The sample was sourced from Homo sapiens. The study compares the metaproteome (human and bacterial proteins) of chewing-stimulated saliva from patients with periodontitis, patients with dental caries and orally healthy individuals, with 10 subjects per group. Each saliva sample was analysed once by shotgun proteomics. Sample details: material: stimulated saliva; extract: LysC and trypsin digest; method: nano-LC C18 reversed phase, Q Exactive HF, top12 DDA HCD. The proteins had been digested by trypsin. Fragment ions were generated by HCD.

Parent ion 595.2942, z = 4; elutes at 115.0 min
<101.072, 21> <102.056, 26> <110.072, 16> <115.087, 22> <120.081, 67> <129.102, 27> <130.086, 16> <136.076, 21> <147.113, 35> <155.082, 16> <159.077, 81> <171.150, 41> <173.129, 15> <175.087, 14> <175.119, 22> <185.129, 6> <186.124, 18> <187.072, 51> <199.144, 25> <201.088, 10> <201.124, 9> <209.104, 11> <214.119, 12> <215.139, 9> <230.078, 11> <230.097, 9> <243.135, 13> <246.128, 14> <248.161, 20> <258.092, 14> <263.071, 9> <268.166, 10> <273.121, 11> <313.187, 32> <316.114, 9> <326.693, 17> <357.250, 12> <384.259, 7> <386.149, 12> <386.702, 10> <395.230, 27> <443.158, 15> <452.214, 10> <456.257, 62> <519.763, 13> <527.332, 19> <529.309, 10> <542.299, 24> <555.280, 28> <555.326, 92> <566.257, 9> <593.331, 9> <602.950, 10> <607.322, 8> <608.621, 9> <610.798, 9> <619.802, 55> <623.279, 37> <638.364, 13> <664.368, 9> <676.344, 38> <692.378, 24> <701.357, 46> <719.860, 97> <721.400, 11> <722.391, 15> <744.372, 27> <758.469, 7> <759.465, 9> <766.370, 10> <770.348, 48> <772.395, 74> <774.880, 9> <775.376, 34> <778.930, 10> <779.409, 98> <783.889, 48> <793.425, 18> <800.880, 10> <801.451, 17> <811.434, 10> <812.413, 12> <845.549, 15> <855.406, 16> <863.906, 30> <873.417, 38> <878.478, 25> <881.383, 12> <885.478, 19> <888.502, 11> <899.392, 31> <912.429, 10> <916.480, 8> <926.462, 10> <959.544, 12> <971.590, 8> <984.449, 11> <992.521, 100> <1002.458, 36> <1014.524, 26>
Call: GRLEVPC(cam)QSLEAYAELC(cam)RAR (confidence 0.90)
PTMs: carbamidomethylation on C7 and carbamidomethylation on C17; Molecular formula: C99H164N32O32S2; Error: -6.5 ppm; Explained intensity: 29%; Taxon: Homo sapiens; Precursor neutral mass: 2377.148 Da; Order not fixed by the main ion series: G1-E4, Y13-A19
Assigned peaks:
719.860: y12++
555.326: b5
456.257: b4
619.802: y10++
783.889: y13++
676.344: y11++
775.376: y13-NH3++
863.906: y14++
555.280: y9++
102.056: immonium E
175.119: y1
136.076: immonium Y
101.072: immonium Q
527.332: a5
326.693: b6++
519.763: y8++
812.413: b7
386.149: PC(cam)Q internal
912.429: y15++
608.621: y15+++
774.880: y13-H2O++
610.798: y10-H2O++